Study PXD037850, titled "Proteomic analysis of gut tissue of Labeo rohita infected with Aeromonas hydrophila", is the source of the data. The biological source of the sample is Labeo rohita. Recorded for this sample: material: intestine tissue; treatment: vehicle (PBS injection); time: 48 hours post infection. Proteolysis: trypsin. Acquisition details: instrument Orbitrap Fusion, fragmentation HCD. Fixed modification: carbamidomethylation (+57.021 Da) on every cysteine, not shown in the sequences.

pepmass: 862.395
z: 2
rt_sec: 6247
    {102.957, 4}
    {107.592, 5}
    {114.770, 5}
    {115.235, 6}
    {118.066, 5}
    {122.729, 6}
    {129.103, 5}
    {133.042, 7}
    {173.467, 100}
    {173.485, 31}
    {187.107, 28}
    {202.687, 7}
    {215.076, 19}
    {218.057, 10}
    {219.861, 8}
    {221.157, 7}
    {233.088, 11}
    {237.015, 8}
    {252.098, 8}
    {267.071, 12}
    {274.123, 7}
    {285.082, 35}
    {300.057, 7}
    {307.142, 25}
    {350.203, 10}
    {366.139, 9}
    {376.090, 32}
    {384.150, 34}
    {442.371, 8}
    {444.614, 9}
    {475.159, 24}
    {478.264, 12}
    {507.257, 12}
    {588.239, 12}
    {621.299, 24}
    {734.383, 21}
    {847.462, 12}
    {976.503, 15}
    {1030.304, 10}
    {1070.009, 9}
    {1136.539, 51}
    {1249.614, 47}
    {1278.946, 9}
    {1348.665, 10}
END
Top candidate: [+43.0058]-DGCVLCELINSLCK [80%]
Observed mass: 1722.775 Da
Interpreted peaks:
- y2 +CK, 307.14
- y4 +SL, 507.26
- y5 +N, 621.30
- y6 +I, 734.38
- y7 +L, 847.46
- y8 +E, 976.50
- y9 +C, 1136.54
- y10 +L, 1249.61
- b3 +[+43.0058]-DGC, 376.09
- b4 +V, 475.16
- b5 +L, 588.24
- y1-H2O, 129.10
- immonium C(cam), 133.04